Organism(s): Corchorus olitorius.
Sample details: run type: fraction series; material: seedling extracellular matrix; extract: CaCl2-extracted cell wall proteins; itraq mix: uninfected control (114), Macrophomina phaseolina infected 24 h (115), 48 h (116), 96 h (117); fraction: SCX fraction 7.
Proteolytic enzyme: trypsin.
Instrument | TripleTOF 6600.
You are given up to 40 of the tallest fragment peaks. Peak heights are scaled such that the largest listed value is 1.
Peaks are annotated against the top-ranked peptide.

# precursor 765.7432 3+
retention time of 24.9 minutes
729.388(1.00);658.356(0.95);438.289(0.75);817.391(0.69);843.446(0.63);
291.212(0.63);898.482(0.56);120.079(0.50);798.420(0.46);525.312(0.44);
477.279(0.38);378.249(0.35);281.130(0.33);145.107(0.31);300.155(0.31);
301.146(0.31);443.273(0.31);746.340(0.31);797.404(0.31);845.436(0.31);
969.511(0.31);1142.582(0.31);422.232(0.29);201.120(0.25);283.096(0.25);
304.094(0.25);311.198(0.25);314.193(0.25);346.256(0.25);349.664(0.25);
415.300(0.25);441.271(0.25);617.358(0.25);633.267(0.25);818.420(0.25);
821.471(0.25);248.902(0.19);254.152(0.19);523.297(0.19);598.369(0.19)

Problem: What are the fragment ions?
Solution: imm(F) at 120.079 | cleaved tag at 145.107 | y3-H2O++ at 254.152 | y1 at 291.212 | int. LEG at 300.155 | y2 at 438.289 | b3 at 443.273 | y3 at 525.312 | b5 at 658.356 | b6 at 729.388 | y6 at 797.404 | b7 at 843.446 | y7 at 898.482 | y8 at 969.511 | b10 at 1142.582

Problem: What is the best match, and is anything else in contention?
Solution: [+144.1021]-ANLTNANLEGALATGNTSFK[+144.1021]
ID confidence: very high

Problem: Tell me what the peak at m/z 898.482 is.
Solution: At m/z 898.482 the ion is y7, which denotes the last 7 residues (TGNTSFK), charge 1+.

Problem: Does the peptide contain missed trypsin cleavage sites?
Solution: The peptide contains none.

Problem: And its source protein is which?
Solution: Pentapeptide repeat-containing protein (COLO4_25481, A0A1R3I282), residues 160 to 179.